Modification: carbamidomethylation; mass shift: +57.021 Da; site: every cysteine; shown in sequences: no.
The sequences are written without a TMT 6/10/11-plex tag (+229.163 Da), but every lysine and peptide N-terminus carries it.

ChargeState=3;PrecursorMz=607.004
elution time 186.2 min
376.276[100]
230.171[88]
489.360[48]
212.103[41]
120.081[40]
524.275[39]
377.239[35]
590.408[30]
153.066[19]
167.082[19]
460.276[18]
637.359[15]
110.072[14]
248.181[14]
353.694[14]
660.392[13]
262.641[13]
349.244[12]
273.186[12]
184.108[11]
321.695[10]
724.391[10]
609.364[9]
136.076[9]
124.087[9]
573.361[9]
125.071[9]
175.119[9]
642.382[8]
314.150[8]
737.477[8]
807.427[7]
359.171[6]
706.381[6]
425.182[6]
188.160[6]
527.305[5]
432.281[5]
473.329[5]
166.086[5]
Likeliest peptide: FM[+15.9949]ISM[+15.9949]PNFTIK
Reliability: high
Not ruled out: none
Elemental formula: C78[13C]8H137N15[15N]2O21S2; Theoretical neutral mass: 1817.9825 Da; Share of listed intensity explained: 73%; Cleavages seen: 8 of 10; Protein: Proteasome subunit beta (EMIHUDRAFT_361941, R1FWA3); Protein positions: 170-180; Organism: Emiliania huxleyi
Explained peaks:
m/z 376.276: y1
m/z 489.360: y2
m/z 590.408: y3
m/z 737.477: y4
m/z 377.239: b1
m/z 524.275: b2
m/z 637.359: b3
m/z 724.391: b4
m/z 460.276: b2-CH4SO
m/z 573.361: b3-CH4SO
m/z 660.392: b4-CH4SO
m/z 706.381: b4-H2O
m/z 807.427: b5-CH4SO
m/z 349.244: a1
m/z 609.364: a3
m/z 184.108: int(PN-CO)
m/z 212.103: int(PN)
m/z 359.171: int(PNF)
m/z 120.081: Imm-F
m/z 230.171: tag ion

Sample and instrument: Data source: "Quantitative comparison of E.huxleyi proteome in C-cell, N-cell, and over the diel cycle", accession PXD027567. Sample organism: Emiliania huxleyi. The sample was digested using trypsin. Acquisition details: instrument Q Exactive HF, fragmentation HCD.